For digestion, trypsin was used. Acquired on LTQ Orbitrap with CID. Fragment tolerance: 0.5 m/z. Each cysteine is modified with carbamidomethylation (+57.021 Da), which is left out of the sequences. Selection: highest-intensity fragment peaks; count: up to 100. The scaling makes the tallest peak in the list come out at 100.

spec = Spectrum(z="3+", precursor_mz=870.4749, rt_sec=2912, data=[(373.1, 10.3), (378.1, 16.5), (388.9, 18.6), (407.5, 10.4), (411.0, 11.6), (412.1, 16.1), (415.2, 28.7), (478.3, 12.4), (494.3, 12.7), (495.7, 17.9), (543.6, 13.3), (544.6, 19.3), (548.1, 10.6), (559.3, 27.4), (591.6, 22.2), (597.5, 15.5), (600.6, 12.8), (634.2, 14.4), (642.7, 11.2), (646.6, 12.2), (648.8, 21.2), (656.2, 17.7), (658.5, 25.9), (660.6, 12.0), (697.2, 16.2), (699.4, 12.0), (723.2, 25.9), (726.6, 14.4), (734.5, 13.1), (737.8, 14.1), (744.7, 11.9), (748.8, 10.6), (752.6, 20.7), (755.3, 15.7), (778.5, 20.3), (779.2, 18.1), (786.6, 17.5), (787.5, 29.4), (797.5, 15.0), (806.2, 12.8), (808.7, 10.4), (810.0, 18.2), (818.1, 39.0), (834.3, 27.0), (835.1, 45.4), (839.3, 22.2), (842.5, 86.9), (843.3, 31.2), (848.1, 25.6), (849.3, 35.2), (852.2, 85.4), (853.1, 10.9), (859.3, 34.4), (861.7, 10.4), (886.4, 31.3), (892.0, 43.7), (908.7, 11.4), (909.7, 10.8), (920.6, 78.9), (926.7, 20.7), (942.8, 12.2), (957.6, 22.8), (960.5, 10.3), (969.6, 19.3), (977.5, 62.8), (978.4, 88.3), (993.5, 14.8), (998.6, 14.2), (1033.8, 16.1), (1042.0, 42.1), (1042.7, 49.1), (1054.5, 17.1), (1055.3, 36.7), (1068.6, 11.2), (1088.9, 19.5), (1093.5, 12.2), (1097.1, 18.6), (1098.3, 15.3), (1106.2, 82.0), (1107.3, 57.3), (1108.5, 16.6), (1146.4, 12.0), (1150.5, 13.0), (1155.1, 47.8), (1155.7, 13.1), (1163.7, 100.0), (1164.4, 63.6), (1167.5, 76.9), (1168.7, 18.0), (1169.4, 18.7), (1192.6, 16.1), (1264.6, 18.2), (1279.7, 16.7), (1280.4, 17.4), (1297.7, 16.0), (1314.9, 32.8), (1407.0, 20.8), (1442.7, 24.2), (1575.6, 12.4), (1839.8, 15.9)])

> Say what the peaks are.
648.8 → y12^2 or b12-H2O^2
656.2 → b6
658.5 → y6
778.5 → y14^2
818.1 → b15-H2O^2
842.5 → y15^2
886.4 → y8
892.0 → y16^2
920.6 → y17^2
957.6 → y9
977.5 → y18^2
1042.0 → y19^2
1054.5 → b10
1106.2 → y20^2
1150.5 → b11-NH3 or y11-NH3
1163.7 → y21^2
1167.5 → y11 or b11
1442.7 → b13 or y13
1839.8 → y17

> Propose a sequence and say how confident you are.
{"GLLDQENGVQLM[Oxidation]KPIADLDALLAR": 0.99}

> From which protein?
fructose-bisphosphate aldolase (LNN31_18115, A0ABY6HDV0, Acetobacterium wieringae), residues 106 to 129; number of other genes with the same peptide: 1.

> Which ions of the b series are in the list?
b6 and b10.